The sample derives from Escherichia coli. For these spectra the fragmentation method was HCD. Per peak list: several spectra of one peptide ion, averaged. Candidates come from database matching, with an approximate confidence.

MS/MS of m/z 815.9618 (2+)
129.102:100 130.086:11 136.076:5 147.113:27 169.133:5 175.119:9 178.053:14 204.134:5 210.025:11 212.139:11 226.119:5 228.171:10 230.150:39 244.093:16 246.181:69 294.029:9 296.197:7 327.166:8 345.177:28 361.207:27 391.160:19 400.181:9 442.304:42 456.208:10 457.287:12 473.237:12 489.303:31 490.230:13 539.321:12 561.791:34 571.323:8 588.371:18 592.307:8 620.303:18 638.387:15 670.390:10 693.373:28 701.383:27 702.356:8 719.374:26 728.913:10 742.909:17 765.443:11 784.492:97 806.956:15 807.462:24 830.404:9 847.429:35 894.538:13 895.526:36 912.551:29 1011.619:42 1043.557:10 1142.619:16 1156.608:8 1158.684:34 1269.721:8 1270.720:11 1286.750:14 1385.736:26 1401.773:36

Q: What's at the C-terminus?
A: K, that is, lysine.

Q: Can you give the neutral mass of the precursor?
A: 1629.909 Da [(m/z − 1.00728) × 2].

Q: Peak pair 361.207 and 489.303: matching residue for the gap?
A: Peak-to-peak difference 128.096; matches lysine (K), residue mass 128.095.

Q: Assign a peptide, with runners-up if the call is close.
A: TKDQFVQPVVKDVK [almost certain]

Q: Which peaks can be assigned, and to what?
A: {"147.113": "y1", "246.181": "y2", "361.207": "y3", "489.303": "y4", "588.371": "y5", "784.492": "y7", "912.551": "y8", "1011.619": "y9", "1158.684": "y10", "1286.750": "y11", "1401.773": "y12", "765.443": "y13(2+)", "230.150": "b2", "345.177": "b3", "473.237": "b4", "620.303": "b5", "719.374": "b6", "847.429": "b7", "1043.557": "b9", "1142.619": "b10", "1270.720": "b11", "1385.736": "b12", "693.373": "b12(2+)", "742.909": "b13(2+)", "129.102": "y1-18", "130.086": "y1-17", "228.171": "y2-18", "894.538": "y8-18", "895.526": "y8-17", "1269.721": "y11-17", "212.139": "b2-18", "327.166": "b3-18", "456.208": "b4-17", "830.404": "b7-17", "592.307": "a5", "806.956": "precursor-18(2+)", "226.119": "int(QP)", "244.093": "int(DQ)", "296.197": "int(PVV)", "391.160": "int(DQF)", "490.230": "int(DQFV)", "539.321": "int(PVVKD)", "638.387": "int(PVVKDV)", "807.462": "precursor-18(2+) isotope"}

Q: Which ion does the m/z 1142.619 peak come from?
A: m/z 1142.619 is assigned as b10, that is, the first 10 residues (TKDQFVQPVV), charge 1+.

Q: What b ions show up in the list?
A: b2, b3, b4, b5, b6, b7, b9, b10, b11, b12 and b13.

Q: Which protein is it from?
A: Osmotically-inducible putative lipoprotein OsmE (osmE, P0ADB1), residues 27 to 40.